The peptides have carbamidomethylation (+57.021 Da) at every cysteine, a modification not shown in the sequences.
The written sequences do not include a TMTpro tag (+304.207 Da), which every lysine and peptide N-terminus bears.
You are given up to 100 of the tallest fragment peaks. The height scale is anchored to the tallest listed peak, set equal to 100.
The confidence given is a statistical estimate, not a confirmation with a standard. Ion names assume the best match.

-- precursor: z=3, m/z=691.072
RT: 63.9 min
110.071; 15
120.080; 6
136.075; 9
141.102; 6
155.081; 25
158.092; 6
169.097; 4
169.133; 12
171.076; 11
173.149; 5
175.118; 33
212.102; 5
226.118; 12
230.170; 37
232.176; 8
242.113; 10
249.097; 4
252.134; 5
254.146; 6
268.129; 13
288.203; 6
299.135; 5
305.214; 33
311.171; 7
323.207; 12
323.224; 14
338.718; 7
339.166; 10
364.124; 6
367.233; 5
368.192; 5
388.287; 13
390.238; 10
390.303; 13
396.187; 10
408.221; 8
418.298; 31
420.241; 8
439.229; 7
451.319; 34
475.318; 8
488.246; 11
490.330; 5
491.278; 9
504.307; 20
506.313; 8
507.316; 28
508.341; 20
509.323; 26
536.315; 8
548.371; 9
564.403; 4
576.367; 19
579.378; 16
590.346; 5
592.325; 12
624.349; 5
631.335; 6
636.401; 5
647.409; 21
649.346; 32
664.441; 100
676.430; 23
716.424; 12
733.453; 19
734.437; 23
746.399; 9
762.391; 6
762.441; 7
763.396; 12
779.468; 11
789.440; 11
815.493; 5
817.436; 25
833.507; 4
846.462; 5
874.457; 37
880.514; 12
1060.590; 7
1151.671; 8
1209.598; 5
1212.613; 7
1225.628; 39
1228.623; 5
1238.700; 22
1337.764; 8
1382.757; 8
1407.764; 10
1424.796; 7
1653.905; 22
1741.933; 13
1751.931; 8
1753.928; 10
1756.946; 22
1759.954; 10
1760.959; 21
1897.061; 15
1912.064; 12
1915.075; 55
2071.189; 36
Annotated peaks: {"175.118": "y1 +R", "664.441": "y3 +GK", "779.468": "y4 +N(deam)", "390.238": "y4(2+)", "880.514": "y5 +T", "1151.671": "y8 +GTI", "1238.700": "y9 +S", "1337.764": "y10 +V", "1424.796": "y11 +S", "1653.905": "y14 +GTA", "418.298": "b1 +L", "475.318": "b2 +G", "576.367": "b3 +T", "647.409": "b4 +A", "734.437": "b5 +S", "833.507": "b6 +V", "1407.764": "b12", "158.092": "y1-17", "762.441": "y4-17", "716.424": "b5-18", "815.493": "b6-18", "1060.590": "b9-18", "390.303": "a1", "548.371": "a3", "2071.189": "parent", "305.214": "cleaved tag"}
Candidates, best first:
- LGTASVSGTITN(deam)GKR (firm)
Modifications: deamidation on N12
Molecular formula: C76[13C]14H157N21[15N]4O29
Calculated monoisotopic mass: 2070.1930 Da
Matched intensity: 34%
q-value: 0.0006
Species: Mus musculus
Precursor neutral mass: 2070.194 Da
Order not shown by the fragments: G8-I10, G13-K14

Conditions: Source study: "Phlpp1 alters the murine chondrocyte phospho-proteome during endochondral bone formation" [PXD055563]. Sample source (organism): Mus musculus. Sample conditions: material: chondrocytes; extract: total protein (unenriched); fraction: 12. Cleaved with trypsin. Data were collected on Orbitrap Fusion Lumos.